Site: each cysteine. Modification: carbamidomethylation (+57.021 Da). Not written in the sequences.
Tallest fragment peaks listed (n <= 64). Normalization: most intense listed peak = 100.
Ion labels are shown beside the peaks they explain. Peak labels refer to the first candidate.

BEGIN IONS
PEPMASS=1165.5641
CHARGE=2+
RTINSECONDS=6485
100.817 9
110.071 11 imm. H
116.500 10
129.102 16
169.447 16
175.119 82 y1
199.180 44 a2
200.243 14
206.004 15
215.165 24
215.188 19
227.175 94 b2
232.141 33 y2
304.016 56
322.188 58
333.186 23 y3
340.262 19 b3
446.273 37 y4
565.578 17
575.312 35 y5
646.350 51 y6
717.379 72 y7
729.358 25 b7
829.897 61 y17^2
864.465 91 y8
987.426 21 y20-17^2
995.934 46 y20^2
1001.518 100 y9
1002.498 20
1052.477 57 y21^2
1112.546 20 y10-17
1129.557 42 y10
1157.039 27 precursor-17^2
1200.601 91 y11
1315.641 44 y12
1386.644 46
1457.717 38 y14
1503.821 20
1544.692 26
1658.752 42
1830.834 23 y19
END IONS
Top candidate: ILICGN[+0.9840]GGSAADAQHFAAELTGR
Probability correct: 95%
Matched intensity: 74%; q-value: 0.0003; From protein: Phosphoheptose isomerase (gmhA, A0AAI8MLJ5); Location: 43-65; Residues the ladder does not order: G5-N6, G8-S9

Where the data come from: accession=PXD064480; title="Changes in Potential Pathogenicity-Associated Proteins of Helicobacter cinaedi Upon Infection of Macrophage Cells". The sample originates from Helicobacter cinaedi CCUG 18818 = ATCC BAA-847. Experimental condition: strain: ATCC BAA-847. Enzyme: trypsin. MS/MS acquired on Q Exactive HF.